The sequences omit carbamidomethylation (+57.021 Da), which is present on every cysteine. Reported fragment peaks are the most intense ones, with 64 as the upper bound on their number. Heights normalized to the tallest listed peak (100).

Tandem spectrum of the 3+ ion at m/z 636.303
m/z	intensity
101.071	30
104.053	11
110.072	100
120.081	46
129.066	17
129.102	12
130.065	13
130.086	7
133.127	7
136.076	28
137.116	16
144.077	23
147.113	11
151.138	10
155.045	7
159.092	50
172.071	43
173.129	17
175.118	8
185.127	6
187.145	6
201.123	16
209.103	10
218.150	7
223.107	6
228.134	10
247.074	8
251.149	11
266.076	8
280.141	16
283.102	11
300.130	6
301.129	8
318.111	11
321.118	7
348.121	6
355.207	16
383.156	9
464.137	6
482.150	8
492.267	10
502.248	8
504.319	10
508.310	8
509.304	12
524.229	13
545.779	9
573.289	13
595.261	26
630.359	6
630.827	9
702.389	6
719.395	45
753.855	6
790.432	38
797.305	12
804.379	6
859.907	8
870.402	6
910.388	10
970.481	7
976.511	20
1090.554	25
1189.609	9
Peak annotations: y1+ = 147.113 | y2+ = 218.150 | y3+ = 355.207 | y4+ = 492.267 | y7+ = 719.395 | y8+ = 790.432 | y9+ = 976.511 | y10+ = 1090.554 | y10++ = 545.779 | y12++ = 630.827 | b1+ = 172.071 | b2+ = 300.130 | y1-H2O+ = 129.102 | y1-NH3+ = 130.086 | y2-NH3+ = 201.123 | y16-NH3++ = 859.907 | b2-NH3+ = 283.102 | a1+ = 144.077 | int AG = 129.066 | int HA = 209.103 | int GGL = 228.134 | int DM = 247.074 | int LH = 251.149 | int NW = 301.129 | int DMA = 318.111 | int TDM = 348.121 | Q immonium = 101.071 | M immonium = 104.053 | H immonium = 110.072 | W immonium = 159.092
Possible identities:
1. (+43.01)-QQTDMAVNWAGGLHHAK, 0.99
PTMs: carbamylation on the N-terminus
Chemical formula: C81H123N27O25S
Monoisotopic mass: 1905.8904 Da
Matched intensity: 61%
Source protein: Histone deacetylase 2 (HDAC2, Q92769)
Residues: 128-144
Protein's organism: Homo sapiens
Residues whose order the peaks leave open: T3-M5, A6-V7, G11-L13

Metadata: Source organism: Homo sapiens. The sample: material: cultured cells; method: SILAC triplex (light, medium, heavy), Q Exactive HCD DDA; mixed cell types: embryonic stem cells, embryonic stem cell-derived MSC, bone marrow-derived MSC; extract: nuclear protein fraction; fraction: 8. Enzymatic digestion was performed using trypsin. The data were collected using HCD fragmentation.